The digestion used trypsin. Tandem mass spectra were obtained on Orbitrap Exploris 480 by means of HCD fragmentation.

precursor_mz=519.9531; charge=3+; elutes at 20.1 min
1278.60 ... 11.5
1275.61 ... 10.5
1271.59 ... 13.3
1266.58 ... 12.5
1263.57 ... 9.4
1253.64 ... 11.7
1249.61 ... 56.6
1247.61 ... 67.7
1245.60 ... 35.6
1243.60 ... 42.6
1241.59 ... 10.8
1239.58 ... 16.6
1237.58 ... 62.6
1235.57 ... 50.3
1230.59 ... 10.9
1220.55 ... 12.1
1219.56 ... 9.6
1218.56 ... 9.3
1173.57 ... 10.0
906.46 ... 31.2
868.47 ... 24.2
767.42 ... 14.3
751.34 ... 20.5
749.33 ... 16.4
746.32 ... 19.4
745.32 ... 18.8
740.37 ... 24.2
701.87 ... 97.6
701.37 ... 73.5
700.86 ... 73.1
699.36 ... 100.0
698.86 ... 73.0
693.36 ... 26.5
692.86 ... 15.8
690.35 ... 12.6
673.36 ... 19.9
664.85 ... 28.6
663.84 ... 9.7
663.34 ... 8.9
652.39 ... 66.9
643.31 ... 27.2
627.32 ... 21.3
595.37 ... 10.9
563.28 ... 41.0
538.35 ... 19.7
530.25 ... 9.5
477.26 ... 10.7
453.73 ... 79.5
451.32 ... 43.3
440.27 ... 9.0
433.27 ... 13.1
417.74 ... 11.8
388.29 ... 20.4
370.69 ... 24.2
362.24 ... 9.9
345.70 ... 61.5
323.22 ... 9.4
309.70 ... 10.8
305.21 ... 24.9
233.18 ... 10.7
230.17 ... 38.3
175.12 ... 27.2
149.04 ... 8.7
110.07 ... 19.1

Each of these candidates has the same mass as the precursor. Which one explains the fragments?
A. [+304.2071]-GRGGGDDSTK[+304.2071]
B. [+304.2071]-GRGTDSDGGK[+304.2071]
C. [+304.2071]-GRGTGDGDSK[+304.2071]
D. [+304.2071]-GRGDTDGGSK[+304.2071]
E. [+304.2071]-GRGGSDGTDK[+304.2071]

The peptide is [+304.2071]-GRGDTDGGSK[+304.2071] (D).

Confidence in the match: 0.99
Annotation: y1 +K[+304.2071] = 451.32, y2 +S = 538.35, y3 +G = 595.37, y4 +G = 652.39, y5 +D = 767.42, y6 +T = 868.47, b1 +[+304.2071]-G = 362.24, b4^2+ +RGD = 345.70, b6 +TD = 906.46, b6^2+ = 453.73, b4-NH3 = 673.36, tag ion = 305.21